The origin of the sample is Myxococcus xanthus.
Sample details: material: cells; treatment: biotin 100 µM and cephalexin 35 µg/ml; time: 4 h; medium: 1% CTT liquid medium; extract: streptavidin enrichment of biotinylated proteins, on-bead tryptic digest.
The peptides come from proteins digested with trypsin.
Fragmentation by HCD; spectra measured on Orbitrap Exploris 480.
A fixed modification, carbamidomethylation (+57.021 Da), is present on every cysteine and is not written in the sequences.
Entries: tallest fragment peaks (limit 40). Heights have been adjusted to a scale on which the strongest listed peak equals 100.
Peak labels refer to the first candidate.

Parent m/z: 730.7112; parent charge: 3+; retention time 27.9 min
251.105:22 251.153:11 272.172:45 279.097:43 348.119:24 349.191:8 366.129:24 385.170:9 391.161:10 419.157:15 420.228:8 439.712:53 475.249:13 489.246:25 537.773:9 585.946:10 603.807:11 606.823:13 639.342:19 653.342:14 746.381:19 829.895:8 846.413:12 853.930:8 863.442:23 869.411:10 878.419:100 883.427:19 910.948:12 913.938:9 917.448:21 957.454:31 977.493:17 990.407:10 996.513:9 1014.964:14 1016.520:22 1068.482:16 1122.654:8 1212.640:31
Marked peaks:
272.172	y2 +PR
1122.654	y10
1068.482	b11
Interpretation: GQDDKAPPAGMPVELVVVDPR (about even)
Observed mass: 2189.112 Da